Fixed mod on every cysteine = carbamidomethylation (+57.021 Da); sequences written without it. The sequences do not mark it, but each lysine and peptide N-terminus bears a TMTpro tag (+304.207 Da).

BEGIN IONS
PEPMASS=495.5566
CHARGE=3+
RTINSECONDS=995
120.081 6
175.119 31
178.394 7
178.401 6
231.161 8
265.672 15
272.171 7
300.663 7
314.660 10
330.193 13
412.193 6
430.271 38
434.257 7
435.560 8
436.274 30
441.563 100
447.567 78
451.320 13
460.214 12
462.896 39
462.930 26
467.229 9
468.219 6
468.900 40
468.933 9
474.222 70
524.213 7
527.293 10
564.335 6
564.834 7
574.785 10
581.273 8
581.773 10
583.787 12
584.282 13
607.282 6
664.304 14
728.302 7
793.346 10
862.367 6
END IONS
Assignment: RS[Phospho]EGFSM[Oxidation]DR (confidence 99%)
Mass error: +1.9 ppm
Explained intensity: 34%
Backbone bonds with an ion: 5 of 8
Protein match: Hepatoma-derived growth factor-related protein 2 (HDGFL2, Q7Z4V5)
Taxon: Homo sapiens
Precursor neutral mass: 1483.648 Da
Fragment annotation: 120.081 immonium F; 175.119 y1; 231.161 b1^2+; 265.672 b2-H3PO4^2+; 314.660 b2^2+; 330.193 b3-H3PO4^2+; 460.214 y4-CH4SO; 462.896 parent-H3PO4^3+; 474.222 parent-CH4SO^3+; 524.213 y4; 607.282 y5-CH4SO; 664.304 y6-CH4SO; 728.302 y6; 793.346 y7-CH4SO

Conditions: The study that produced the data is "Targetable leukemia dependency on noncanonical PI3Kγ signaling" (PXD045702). Sample species: Homo sapiens. The sample: extract: phosphopeptide enrichment (Fe-NTA). Protease: trypsin. Instrument used: Orbitrap Fusion Lumos. Fragmentation used: HCD.